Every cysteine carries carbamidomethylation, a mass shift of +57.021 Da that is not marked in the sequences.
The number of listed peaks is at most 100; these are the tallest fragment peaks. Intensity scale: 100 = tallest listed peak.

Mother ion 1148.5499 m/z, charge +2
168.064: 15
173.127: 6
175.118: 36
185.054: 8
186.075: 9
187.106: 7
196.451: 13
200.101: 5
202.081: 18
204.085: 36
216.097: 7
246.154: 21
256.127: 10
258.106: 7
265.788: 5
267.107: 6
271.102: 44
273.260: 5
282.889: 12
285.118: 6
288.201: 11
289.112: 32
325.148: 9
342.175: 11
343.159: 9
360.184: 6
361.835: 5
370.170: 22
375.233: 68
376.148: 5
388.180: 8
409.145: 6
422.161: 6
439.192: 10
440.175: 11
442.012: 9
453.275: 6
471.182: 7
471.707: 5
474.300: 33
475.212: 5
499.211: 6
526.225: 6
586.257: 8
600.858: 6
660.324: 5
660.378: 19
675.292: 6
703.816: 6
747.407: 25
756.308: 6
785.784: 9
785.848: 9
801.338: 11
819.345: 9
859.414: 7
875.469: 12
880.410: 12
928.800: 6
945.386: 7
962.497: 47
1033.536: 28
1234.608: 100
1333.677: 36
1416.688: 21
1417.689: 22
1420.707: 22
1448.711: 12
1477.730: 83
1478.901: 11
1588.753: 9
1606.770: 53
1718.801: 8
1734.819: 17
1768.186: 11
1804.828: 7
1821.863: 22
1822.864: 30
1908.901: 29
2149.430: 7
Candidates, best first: {"SNSVSSQEGSVSNASQSWVSLR": "high, 90%"}
PTMs: none
Chemical formula: C93H150N30O38
Calculated monoisotopic mass: 2295.0727 Da
Matched intensity: 67%
Protein match: Thioredoxin-interacting protein (TXNIP, A0A671WEV4)
Residues: 308-329
Neutral mass: 2295.085 Da
Labelled peaks:
mz,ion
175.118,y1
185.054,b2-NH3
187.106,int SV
202.081,b2
216.097,int SQ
258.106,int QE
271.102,b3-H2O
288.201,y2
289.112,b3
360.184,a4
370.170,b4-H2O
375.233,y3
388.180,b4
474.300,y4
475.212,b5
660.378,y5
747.407,y6
801.338,b8-H2O
819.345,b8
875.469,y7
945.386,b10-H2O
962.497,y8
1033.536,y9
1234.608,y11
1333.677,y12
1420.707,y13
1477.730,y14
1588.753,y15-H2O
1606.770,y15
1734.819,y16
1804.828,y17-NH3
1821.863,y17
1822.864,y17 13C
1908.901,y18

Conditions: Material from Sparus aurata was analysed. Skin mucus diluted, solubilised with DTT/EDTA buffer, cleaned up with a 2D clean-up kit, SP3 preparation, trypsin/LysC digestion; nanoLC C18 (50 cm) on Q Exactive, positive DDA top-10 HCD. Recorded for this sample: material: skin mucus; treatment: hypoxia. Cleaved with trypsin. The peptides were measured on Q Exactive.